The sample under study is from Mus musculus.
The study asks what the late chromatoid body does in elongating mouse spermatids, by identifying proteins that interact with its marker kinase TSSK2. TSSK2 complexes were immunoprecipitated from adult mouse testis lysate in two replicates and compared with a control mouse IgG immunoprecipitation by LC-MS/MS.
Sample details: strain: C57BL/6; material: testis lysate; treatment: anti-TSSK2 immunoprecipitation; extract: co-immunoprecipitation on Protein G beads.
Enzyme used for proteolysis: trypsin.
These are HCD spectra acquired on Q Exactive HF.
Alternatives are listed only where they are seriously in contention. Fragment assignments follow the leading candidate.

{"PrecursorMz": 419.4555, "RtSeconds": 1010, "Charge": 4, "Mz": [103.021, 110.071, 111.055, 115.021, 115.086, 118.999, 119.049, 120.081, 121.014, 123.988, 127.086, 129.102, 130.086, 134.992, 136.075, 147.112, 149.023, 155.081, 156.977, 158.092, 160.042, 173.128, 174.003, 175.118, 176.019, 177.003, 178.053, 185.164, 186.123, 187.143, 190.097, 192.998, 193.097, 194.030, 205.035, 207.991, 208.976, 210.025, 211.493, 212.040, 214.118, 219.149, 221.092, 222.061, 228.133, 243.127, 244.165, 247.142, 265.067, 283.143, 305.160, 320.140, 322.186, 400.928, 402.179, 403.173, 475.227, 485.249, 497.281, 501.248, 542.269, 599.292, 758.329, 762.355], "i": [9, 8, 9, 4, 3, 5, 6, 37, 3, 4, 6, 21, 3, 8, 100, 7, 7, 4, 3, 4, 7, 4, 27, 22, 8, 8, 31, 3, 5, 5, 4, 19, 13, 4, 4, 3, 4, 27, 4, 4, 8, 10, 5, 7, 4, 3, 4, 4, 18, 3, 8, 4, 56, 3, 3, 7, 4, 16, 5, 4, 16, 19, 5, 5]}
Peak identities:
- 175.118: y1
- 322.186: y2
- 485.249: y3
- 243.127: y3++
- 542.269: y4
- 599.292: y5
- 762.355: y6
- 247.142: b2
- 158.092: y1-NH3
- 219.149: a2
- 193.097: YG-CO internal
- 221.092: YG internal
- 110.071: imm(H)
- 120.081: imm(F)
- 136.075: imm(Y)
Best candidate: VFDHKQGTYGGYFR 99%
Mods: none; Molecular formula: C78H107N21O21; Monoisotopic mass: 1673.7950 Da; Precursor error: -1.3 ppm; Bond coverage: 7 of 13; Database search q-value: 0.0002; Neutral mass: 1673.793 Da; Stretches of unproven order: V1-F2, D3-T8